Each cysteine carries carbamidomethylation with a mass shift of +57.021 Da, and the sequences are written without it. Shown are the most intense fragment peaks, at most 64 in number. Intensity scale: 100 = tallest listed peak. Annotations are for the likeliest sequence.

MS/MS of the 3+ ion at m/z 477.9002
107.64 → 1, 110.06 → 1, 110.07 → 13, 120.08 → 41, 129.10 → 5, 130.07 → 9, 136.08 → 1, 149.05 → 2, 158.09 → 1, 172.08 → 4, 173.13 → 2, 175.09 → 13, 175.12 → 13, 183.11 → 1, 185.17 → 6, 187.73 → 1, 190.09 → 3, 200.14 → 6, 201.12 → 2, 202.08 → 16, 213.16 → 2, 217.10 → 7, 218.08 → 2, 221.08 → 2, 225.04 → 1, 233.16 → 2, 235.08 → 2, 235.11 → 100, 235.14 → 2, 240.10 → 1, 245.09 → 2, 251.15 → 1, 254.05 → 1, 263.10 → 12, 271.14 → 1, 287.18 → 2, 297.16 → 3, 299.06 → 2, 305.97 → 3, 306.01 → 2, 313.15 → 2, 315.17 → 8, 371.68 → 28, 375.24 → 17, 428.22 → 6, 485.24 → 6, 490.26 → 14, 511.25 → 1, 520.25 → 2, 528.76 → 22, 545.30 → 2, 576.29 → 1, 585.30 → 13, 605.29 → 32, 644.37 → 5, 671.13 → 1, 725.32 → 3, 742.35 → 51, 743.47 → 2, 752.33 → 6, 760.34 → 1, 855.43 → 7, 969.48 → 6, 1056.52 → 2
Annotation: 110.07 (immonium H), 120.08 (immonium F), 158.09 (y1-NH3), 173.13 (int. LS-CO), 175.12 (y1), 183.11 (int. LS-H2O), 201.12 (int. LS), 202.08 (int. SN), 235.11 (a2), 245.09 (b2-H2O), 251.15 (int. IH), 263.10 (b2), 297.16 (int. LSN-H2O), 315.17 (int. LSN), 371.68 (y6 2+), 375.24 (y3), 428.22 (y7 2+), 485.24 (y8 2+), 490.26 (y4), 520.25 (y9-NH3 2+), 528.76 (y9 2+), 576.29 (y10-H2O 2+), 585.30 (y10 2+), 605.29 (y5), 725.32 (y6-NH3), 742.35 (y6), 855.43 (y7), 969.48 (y8)
ID: DFLSNIHDDSLR
Est. probability: 99%
Modified residues: none
Precursor mass error: -0.2 ppm
Backbone bonds with an ion: 9 of 11
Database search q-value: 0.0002
From protein: Transcriptional regulator, beta-lactams repressor (CD630_23900, Q181X6)
Protein's organism: Clostridioides difficile
Order not shown by the fragments: D1-F2, S10-L11

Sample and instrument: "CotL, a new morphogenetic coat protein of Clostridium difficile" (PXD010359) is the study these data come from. Species of origin: Clostridioides difficile 630. The sample: strain: 630; material: spores; extract: total spore proteins, urea 8 M. The enzyme used for digestion was trypsin. MS/MS on Q Exactive HF, fragmentation by HCD.